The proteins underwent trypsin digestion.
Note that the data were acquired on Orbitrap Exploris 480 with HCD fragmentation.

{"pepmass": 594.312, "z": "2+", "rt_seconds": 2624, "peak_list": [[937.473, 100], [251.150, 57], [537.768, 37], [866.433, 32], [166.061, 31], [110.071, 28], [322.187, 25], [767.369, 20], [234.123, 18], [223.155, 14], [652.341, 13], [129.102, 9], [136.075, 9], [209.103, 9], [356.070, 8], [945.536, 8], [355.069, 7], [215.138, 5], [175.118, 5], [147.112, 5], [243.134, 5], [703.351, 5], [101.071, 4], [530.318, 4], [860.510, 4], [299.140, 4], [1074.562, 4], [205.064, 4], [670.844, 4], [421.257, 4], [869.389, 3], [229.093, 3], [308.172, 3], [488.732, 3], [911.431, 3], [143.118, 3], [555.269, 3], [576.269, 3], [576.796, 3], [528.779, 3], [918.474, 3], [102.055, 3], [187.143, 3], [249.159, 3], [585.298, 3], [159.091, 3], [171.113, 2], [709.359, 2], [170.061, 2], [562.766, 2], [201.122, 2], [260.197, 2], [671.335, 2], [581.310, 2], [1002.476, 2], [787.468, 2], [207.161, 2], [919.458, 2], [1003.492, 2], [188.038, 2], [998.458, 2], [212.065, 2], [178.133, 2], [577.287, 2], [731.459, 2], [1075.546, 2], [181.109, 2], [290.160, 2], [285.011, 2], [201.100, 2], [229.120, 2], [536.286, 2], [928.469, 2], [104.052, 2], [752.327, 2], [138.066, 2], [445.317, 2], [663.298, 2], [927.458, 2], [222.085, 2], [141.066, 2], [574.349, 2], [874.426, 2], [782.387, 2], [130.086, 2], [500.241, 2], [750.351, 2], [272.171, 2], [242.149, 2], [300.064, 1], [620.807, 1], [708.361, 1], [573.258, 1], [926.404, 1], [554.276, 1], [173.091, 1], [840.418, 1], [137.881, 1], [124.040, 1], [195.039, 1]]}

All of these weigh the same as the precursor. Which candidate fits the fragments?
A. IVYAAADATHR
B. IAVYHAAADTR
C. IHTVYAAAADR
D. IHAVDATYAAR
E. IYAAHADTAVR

D: IHAVDATYAAR.

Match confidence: 0.99
Interpreted peaks: 110.071 -> imm(H), 136.075 -> imm(Y), 143.118 -> int AV-CO, 171.113 -> int AV, 173.091 -> int AT, 175.118 -> y1, 181.109 -> int HA-CO, 209.103 -> int HA, 223.155 -> a2, 251.150 -> b2, 308.172 -> int HAV, 322.187 -> b3, 421.257 -> b4, 536.286 -> b5, 537.768 -> y10++, 581.310 -> y5, 585.298 -> precursor-H2O++, 652.341 -> y6, 708.361 -> b7, 750.351 -> y7-NH3, 767.369 -> y7, 866.433 -> y8, 919.458 -> y9-H2O, 937.473 -> y9